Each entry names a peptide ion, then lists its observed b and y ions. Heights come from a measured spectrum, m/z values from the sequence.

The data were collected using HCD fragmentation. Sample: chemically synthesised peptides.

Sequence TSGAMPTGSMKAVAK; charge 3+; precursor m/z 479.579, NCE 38
147.113:38 y1+
189.087:41 b2+
218.150:34 y2+
246.108:19 b3+
317.146:11 b4+
317.218:11 y3+
367.715:4 y7++
388.255:24 y4+
396.226:8 y8++
446.750:21 y9++
448.186:2 b5+
495.276:100 y10++
516.350:19 y5+
545.239:2 b6+
560.796:10 y11++
647.391:10 y6+
734.423:10 y7+
791.444:50 y8+
892.492:52 y9+
989.545:62 y10+
1120.585:2 y11+

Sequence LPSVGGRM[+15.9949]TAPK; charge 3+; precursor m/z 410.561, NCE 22
147.113:1 y1+
211.144:7 b2+
244.166:4 y2+
298.176:1 b3+
315.203:1 y3+
388.708:1 y7++
397.245:1 b4+
417.219:7 y8++
458.239:1 b9++
466.753:6 y9++
493.758:2 b10++
510.269:55 y10++
542.284:1 b11++
558.795:100 y11++
833.430:1 y8+

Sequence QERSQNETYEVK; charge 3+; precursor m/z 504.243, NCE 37
147.113:100 y1+
246.181:48 y2+
375.224:22 y3+
501.242:42 b4+
538.287:34 y4+
629.300:17 b5+
639.335:24 y5+

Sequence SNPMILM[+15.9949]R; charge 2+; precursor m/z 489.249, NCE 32
175.119:12 y1+
202.082:43 b2+
299.135:18 b3+
322.154:7 y2+
340.185:1 y5++
388.712:100 y6++
430.175:2 b4+
435.238:34 y3+
548.323:61 y4+
679.363:43 y5+
776.416:53 y6+

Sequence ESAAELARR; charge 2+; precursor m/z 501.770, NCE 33
175.119:99 y1+
217.082:22 b2+
258.174:28 y4++
288.119:20 b3+
322.696:6 y5++
331.220:5 y2+
358.214:16 y6++
359.156:12 b4+
393.733:27 y7++
402.257:15 y3+
437.249:100 y8++
488.199:7 b5+
515.341:21 y4+
601.283:1 b6+
644.384:17 y5+
715.421:15 y6+
786.458:9 y7+
828.421:28 b8+
873.490:2 y8+

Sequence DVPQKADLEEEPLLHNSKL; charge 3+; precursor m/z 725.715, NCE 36
132.102:10 y1+
215.103:29 b2+
260.197:15 y2+
299.669:7 y5++
347.229:10 y3+
412.753:3 y7++
461.272:100 y4+
461.279:100 y8++
590.322:5 y10++
598.331:69 y5+
639.346:5 b6+
711.415:37 y6+
754.373:8 b7+
804.417:3 y14++
824.499:11 y7+
867.457:4 b8+
868.465:13 y15++
921.552:72 y8+
981.021:13 y17++
996.500:2 b9+
1050.594:8 y9+
1125.542:3 b10+
1179.637:6 y10+
1254.585:2 b11+

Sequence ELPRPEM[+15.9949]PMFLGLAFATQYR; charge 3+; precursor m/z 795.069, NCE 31
175.119:14 y1+
243.134:11 b2+
338.182:12 y2+
393.201:1 y6++
435.213:15 b7++
466.241:9 y3+
483.739:16 b8++
496.288:5 b4+
549.260:19 b9++
567.289:40 y4+
570.314:1 y10++
593.341:1 b5+
622.794:30 b10++
638.326:51 y5+
679.336:11 b11++
707.846:26 b12++
722.383:6 b6+
764.389:9 b13++
785.394:100 y6+
799.907:6 b14++
856.431:85 y7+
869.419:41 b7+
969.515:21 y8+
1026.537:84 y9+
1071.037:8 y18++
1097.512:20 b9+
1139.621:23 y10+
1244.580:15 b10+
1286.689:16 y11+
1357.664:4 b11+
1414.686:9 b12+

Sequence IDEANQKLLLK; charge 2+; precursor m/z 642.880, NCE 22
147.113:21 y1+
229.118:14 b2+
260.197:18 y2+
358.161:9 b3+
373.281:7 y3+
428.784:1 y7++
429.198:4 b4+
456.743:1 b8++
464.303:8 y8++
486.365:6 y4+
513.285:2 b9++
528.824:100 y9++
543.241:2 b5+
569.827:2 b10++
586.338:39 y10++
614.460:6 y5+
671.299:4 b6+
742.519:4 y6+
799.394:2 b7+
856.561:9 y7+
912.479:6 b8+
927.599:8 y8+
1025.563:12 b9+
1056.641:6 y9+
1138.647:13 b10+
1171.668:3 y10+